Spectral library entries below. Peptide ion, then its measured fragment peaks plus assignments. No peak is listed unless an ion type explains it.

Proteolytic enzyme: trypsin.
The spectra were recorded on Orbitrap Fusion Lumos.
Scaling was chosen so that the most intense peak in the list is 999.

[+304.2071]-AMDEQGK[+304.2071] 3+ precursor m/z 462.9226
[
  (622.320, 999) (b3)
  (508.342, 900) (y2)
  (376.252, 760) (b1)
  (507.293, 489) (b2)
  (451.321, 327) (y1)
  (619.374, 232) (y3-NH3)
  (751.363, 227) (b4)
  (305.215, 176) (cleaved tag)
  (245.077, 129) (int(DE))
  (348.257, 98) (a1)
  (226.164, 95) (y1++)
  (723.367, 93) (a4)
  (636.401, 65) (y3)
  (479.298, 65) (a2)
  (254.675, 63) (y2++)
  (310.190, 49) (y3-NH3++)
  (217.082, 41) (int(DE-CO))
  (247.074, 32) (int(MD))
  (457.253, 15) (p-NH3+++)
  (490.332, 11) (y2-H2O)
]
Confidence: confident, 99%

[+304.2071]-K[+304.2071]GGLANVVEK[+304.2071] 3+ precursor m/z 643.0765
[
  (575.366, 999) (b6++)
  (624.900, 708) (b7++)
  (679.432, 574) (y3)
  (580.362, 502) (y2)
  (518.343, 355) (b5++)
  (451.320, 334) (y1)
  (482.826, 285) (b4++)
  (674.434, 265) (b8++)
  (778.499, 199) (y4)
  (305.214, 194) (cleaved tag)
  (637.401, 177) (p-NH3+++)
  (738.955, 167) (b9++)
  (1190.714, 158) (y9)
  (892.543, 147) (y5)
  (963.577, 139) (y6)
  (426.285, 134) (b3++)
  (369.262, 132) (b1++)
  (1149.722, 82) (b6)
  (1248.793, 81) (b7)
  (562.354, 71) (y2-H2O)
  (1347.862, 69) (b8)
  (737.518, 56) (b1)
  (1476.904, 49) (b9)
]
Confidence: confident, 99%

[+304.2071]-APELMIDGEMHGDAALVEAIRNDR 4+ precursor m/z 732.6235
[
  (715.432, 999) (b4)
  (700.367, 810) (y13++)
  (602.348, 736) (b3)
  (376.252, 700) (b1)
  (768.896, 649) (y14++)
  (846.469, 622) (b5)
  (984.961, 501) (y18++)
  (927.448, 492) (y17++)
  (512.934, 384) (y14+++)
  (834.417, 355) (y15++)
  (614.342, 349) (y11++)
  (175.119, 338) (y1)
  (1041.505, 310) (y19++)
  (110.071, 232) (imm H)
  (618.635, 206) (y17+++)
  (1277.113, 185) (y23++ isotope)
  (1107.029, 158) (y20++)
  (305.214, 136) (cleaved tag)
  (1074.579, 124) (b7)
  (372.709, 113) (y6++)
  (851.407, 106) (y23+++)
  (340.187, 105) (int(PEL))
  (856.427, 94) (y7-NH3)
  (1032.995, 92) (y19-NH3++)
  (1276.618, 86) (y23++)
  (898.939, 85) (y16++)
  (348.258, 84) (a1)
  (1227.676, 80) (y11)
  (976.454, 75) (y18-NH3++)
  (1260.652, 73) (b9)
  (404.189, 69) (y3)
  (227.103, 67) (int(PE))
]
Confidence: confident, 99%

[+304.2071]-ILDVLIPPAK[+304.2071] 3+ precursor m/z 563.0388
[
  (358.735, 999) (y4++)
  (745.478, 794) (b4)
  (646.410, 721) (b3)
  (858.562, 610) (b5)
  (619.410, 551) (y3)
  (716.463, 539) (y4)
  (310.209, 528) (y3++)
  (522.357, 310) (y2)
  (451.320, 220) (y1)
  (418.299, 181) (b1)
  (971.645, 87) (b6)
  (531.383, 79) (b2)
  (390.304, 60) (a1)
  (305.214, 57) (cleaved tag)
  (830.567, 52) (a5)
  (169.097, 28) (int(PA))
  (141.102, 25) (int(PA-CO))
  (618.409, 22) (a3)
  (943.650, 21) (a6)
  (521.352, 19) (y7++)
  (266.149, 12) (int(PPA))
]
Confidence: confident, 99%